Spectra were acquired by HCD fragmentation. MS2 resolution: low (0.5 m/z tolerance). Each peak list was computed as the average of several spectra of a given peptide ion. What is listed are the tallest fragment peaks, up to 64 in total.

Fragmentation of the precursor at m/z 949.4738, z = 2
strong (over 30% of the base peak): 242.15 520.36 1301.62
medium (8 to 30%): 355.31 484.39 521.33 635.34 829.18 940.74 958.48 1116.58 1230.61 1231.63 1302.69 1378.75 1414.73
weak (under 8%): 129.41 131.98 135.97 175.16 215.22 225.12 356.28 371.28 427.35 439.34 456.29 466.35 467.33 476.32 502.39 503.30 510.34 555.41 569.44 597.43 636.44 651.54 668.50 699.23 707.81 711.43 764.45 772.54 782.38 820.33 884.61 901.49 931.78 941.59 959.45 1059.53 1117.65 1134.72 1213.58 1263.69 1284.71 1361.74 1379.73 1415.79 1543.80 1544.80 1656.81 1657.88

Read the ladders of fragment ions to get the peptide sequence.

Converting the precursor at m/z 949.4738 (2+) to neutral mass gives 1896.933 Da.

The y ladder begins at 19.018 (water plus a proton) and is read from the C-terminus:
y1 175.16: +156.14 = R
y(n) 520.36: +345.20 = a gap that this step does not resolve
y(n) 635.34: +114.98 = D
y(n) 901.49: +266.15 = maybe C + Y, or E + H; order not shown
y(n) 958.48: +56.99 = G
y(n) 1059.53: +101.05 = T
y(n) 1116.58: +57.05 = G
y(n) 1230.61: +114.03 = N
y(n) 1301.62: +71.01 = A
y(n) 1414.73: +113.11 = L/I
y(n) 1543.80: +129.07 = E
y(n) 1656.81: +113.01 = L/I
Gap between the last y ion and the whole peptide (MH+): 241.13 = maybe K/Q + L/I; order not shown

b series | from N-terminus | start H+ (1.007):
b2 242.15: +241.14 = maybe K/Q + L/I; order not shown
b3 355.31: +113.16 = L/I
b4 484.39: +129.08 = E
b5 597.43: +113.04 = L/I
b6 668.50: +71.07 = A
b7 782.38: +113.88 = N
b(n) 1134.72: +352.34 = a gap that this step does not resolve
b(n) 1263.69: +128.97 = E
b(n) 1378.75: +115.06 = D

b 1134.72 plus y 901.49 differs from the neutral mass plus two protons by 137.26 = H

Result: [241.14 Da]LELANGTGHED[345.20 Da]R, incomplete where a mass is shown. Any L could be I.

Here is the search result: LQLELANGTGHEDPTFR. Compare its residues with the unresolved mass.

LQ weighs 241.143, for the gap of 241.14.
PTF weighs 345.169, for the gap of 345.20.
Calculated mass 1896.933 Da; observed 1896.933 Da.

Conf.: 0.99
Marked peaks: 175.16 y1, 225.12 b2-NH3, 242.15 b2, 355.31 b3, 456.29 a4, 466.35 b4-H2O, 467.33 b4-NH3, 484.39 b4, 502.39 y4-H2O, 503.30 y4-NH3, 520.36 y4, 521.33 y4 13C, 569.44 a5, 597.43 b5, 635.34 y5, 636.44 y5 13C, 668.50 b6, 707.81 y13^2, 772.54 y14^2, 782.38 b7, 829.18 y15^2, 901.49 y7, 940.74 precursor-H2O^2, 958.48 y8, 959.45 y8 13C, 1059.53 y9, 1116.58 y10, 1134.72 b11, 1213.58 y11-NH3, 1230.61 y11, 1231.63 y11 13C, 1263.69 b12, 1284.71 y12-NH3, 1301.62 y12, 1302.69 y12 13C, 1361.74 b13-NH3, 1378.75 b13, 1379.73 b13 13C, 1414.73 y13, 1415.79 y13 13C, 1543.80 y14, 1544.80 y14 13C, 1656.81 y15, 1657.88 y15 13C